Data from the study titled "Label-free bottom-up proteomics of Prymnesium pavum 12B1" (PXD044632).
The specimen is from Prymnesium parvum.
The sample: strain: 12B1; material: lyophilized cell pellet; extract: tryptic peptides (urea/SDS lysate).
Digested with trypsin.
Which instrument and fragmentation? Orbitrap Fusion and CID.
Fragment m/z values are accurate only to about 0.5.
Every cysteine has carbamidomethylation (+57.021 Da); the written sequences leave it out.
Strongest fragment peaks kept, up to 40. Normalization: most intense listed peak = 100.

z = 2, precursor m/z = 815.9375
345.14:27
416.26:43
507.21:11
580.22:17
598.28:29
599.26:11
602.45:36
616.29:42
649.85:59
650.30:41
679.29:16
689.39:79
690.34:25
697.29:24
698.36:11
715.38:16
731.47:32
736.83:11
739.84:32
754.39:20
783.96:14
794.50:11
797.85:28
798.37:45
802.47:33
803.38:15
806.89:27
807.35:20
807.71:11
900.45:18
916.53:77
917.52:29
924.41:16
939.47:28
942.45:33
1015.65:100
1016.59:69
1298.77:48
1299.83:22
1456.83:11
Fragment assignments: 345.14 [y3]; 416.26 [y4]; 598.28 [b7-18]; 599.26 [b7-18 isotope]; 602.45 [y6]; 616.29 [b7]; 649.85 [y13^2+]; 689.39 [y7]; 690.34 [y7 isotope]; 697.29 [b8-18]; 698.36 [b8-18 isotope]; 715.38 [b8]; 736.83 [y15^2+]; 802.47 [y8]; 803.38 [y8 isotope]; 806.89 [parent-18^2+]; 916.53 [y9]; 917.52 [y9 isotope]; 924.41 [b10-18]; 942.45 [b10]; 1015.65 [y10]; 1016.59 [y10 isotope]; 1298.77 [y13]; 1299.83 [y13 isotope]; 1456.83 [b16]
Suggested sequence: ASSSPSVVNISSVAGIR
Certainty: very strong
Close rivals: none close
Modifications: none
Formula: C68H119N21O25
Calculated mass: 1629.8686 Da
Precursor mass error: -5.0 ppm
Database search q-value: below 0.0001
Precursor neutral mass: 1629.860 Da